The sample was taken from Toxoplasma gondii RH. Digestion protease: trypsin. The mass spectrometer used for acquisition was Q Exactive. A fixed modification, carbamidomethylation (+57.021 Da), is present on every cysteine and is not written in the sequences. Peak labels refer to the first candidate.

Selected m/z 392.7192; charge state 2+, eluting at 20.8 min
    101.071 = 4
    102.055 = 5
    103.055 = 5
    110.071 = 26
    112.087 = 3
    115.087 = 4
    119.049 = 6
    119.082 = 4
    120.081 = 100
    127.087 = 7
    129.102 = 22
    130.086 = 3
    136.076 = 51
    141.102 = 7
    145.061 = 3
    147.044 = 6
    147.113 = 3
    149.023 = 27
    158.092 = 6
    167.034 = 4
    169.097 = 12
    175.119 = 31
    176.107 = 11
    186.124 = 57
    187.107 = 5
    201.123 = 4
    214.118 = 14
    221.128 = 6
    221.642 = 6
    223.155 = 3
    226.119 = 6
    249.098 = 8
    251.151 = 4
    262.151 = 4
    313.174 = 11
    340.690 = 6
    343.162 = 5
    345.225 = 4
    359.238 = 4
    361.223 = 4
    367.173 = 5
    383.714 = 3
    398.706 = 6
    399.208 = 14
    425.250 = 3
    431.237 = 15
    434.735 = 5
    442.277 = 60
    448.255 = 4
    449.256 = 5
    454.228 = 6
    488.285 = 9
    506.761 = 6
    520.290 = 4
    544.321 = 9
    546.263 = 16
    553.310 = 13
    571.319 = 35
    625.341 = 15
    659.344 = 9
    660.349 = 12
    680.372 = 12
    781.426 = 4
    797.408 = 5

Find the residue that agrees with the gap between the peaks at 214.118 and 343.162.
The interval measures 129.044 and matches glutamate (E), residue mass 129.043.

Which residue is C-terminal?
Arginine, R.

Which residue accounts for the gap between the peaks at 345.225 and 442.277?
A residue mass of 97.053, that of proline (P), matches the observed gap of 97.052.

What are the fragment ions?
175.119 y1+
345.225 y3+
442.277 y4+
221.642 y4++
571.319 y5+
214.118 b2+
343.162 b3+
158.092 y1-NH3+
425.250 y4-NH3+
553.310 y5-H2O+
186.124 a2+
383.714 prec-H2O++
102.055 immonium E
112.087 immonium R-NH3

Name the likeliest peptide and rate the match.
1. NVEPAVR, 85%

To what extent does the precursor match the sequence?
The calculated m/z comes out at 392.7192, for an error of -0.1 ppm.

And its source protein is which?
Rhoptry neck protein RON8 (TGVEG_306060, A0A125YRV5), residues 2712 to 2718; it is shared, with other genes numbering 1.